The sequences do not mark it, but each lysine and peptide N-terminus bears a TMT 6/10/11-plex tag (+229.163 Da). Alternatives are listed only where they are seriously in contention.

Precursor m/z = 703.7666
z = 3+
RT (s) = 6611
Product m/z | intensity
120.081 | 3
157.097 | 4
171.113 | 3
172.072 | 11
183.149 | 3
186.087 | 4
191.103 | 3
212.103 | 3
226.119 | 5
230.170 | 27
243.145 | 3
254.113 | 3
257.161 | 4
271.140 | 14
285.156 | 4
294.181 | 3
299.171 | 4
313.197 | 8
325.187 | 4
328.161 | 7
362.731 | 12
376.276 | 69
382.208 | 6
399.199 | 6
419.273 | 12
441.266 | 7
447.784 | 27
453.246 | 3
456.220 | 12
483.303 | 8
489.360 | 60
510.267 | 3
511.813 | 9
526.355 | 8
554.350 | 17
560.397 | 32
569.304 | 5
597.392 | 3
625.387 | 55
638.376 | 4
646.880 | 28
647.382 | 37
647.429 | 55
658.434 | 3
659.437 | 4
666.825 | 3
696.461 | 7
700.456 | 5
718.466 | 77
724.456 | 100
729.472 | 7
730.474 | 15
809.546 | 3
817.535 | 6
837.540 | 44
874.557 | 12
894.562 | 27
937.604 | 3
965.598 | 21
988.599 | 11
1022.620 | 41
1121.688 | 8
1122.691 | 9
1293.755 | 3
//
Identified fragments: 157.10 -> internal GV, 171.11 -> internal AV, 172.07 -> internal NG, 186.09 -> internal GAG, 230.17 -> whole tag, 271.14 -> internal GVN, 285.16 -> internal GAGV, 299.17 -> internal NIA, 328.16 -> internal GVNG, 376.28 -> y1, 441.27 -> b2, 489.36 -> y2, 526.36 -> a3, 554.35 -> b3, 560.40 -> y3, 597.39 -> a4, 625.39 -> b4, 647.43 -> y4, 696.46 -> a5, 700.46 -> y5-H2O, 718.47 -> y5, 724.46 -> b5, 809.55 -> a6, 817.54 -> y6, 837.54 -> b6, 874.56 -> y7, 894.56 -> b7, 937.60 -> a8, 965.60 -> b8, 988.60 -> y8, 1022.62 -> b9, 1121.69 -> b10, 1122.69 -> b10 isotope
Proposed sequence: PNIAVIGAGVNGVASAIK (confident, 99%)
Modifications: only the fixed ones
Elemental formula: C89[13C]8H167N23[15N]2O26
Calculated mass: 2108.2723 Da
Error: +2.7 ppm
Bonds covered: 16 of 17
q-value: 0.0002
Organism: Drosophila melanogaster
Neutral mass: 2108.278 Da

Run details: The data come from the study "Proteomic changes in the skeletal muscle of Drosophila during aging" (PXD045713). The sample was obtained from Drosophila melanogaster. Experimental condition: run type: fraction series; strain: w1118; material: thorax (skeletal muscle), male; mixed conditions: age 1 week and 8 weeks; fraction: 11. The enzyme used for digestion was trypsin. How were the spectra acquired? On Orbitrap Fusion, using HCD.